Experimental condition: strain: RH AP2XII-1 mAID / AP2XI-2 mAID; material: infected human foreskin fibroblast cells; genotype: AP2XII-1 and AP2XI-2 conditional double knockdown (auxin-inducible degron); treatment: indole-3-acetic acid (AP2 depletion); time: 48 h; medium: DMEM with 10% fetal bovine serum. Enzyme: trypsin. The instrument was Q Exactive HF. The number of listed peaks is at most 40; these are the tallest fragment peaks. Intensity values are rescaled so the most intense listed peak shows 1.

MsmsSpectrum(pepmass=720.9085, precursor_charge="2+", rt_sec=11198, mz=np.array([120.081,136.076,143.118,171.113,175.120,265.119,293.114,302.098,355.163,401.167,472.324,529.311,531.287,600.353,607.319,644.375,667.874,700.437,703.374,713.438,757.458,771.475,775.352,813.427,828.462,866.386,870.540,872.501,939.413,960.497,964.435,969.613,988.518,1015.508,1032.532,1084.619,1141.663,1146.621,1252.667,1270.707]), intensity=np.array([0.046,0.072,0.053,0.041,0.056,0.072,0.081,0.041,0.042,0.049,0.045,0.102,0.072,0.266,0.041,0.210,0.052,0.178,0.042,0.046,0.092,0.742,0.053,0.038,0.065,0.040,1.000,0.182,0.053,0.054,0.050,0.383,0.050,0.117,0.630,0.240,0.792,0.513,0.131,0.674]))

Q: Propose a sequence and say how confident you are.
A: AVEGDVVAVELLAR (0.99)

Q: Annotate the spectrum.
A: 143.118 a2, 171.113 b2, 175.120 y1, 302.098 int EGD, 401.167 int VEGD, 472.324 y4, 700.437 y6, 771.475 y7, 870.540 y8, 969.613 y9, 1141.663 y11, 1270.707 y12

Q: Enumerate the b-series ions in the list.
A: b2.